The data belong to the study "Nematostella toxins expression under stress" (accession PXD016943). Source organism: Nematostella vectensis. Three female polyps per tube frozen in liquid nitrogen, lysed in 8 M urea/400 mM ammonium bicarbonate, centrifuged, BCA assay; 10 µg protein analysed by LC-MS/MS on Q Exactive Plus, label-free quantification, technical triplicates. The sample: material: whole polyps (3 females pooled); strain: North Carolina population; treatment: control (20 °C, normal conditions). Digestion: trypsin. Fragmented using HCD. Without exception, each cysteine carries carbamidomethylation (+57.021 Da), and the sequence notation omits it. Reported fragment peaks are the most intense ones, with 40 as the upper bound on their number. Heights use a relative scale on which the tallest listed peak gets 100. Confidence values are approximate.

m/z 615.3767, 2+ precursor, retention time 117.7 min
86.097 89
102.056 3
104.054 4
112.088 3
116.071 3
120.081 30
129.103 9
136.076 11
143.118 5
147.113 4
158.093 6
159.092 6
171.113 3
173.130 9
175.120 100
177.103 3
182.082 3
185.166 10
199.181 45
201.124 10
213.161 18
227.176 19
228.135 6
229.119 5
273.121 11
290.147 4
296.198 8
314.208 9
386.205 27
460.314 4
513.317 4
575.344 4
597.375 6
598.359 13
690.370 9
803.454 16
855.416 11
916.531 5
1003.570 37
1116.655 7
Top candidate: ILSLLDDSLIK, very strong
Elemental formula: C56H100N12O18; Theoretical neutral mass: 1228.7279 Da; Precursor mass error: +8.9 ppm; Intensity explained: 50%; Cleavages seen: 8 of 10; Protein: 14-3-3 domain-containing protein (NEMVEDRAFT_v1g104509, A7S4S2); Protein's organism: Nematostella vectensis; Observed mass: 1228.739 Da; Cleavage: one end was not made by the enzyme; Residues the ladder does not order: S8-I10
Peak annotations:
147.113  y1
460.314  y4
575.344  y5
690.370  y6
803.454  y7
916.531  y8
1003.570  y9
1116.655  y10
227.176  b2
314.208  b3
129.103  y1-H2O
296.198  b3-H2O
199.181  a2
173.130  int LS-CO
201.124  int LS
229.119  int LD
86.097  L/I immonium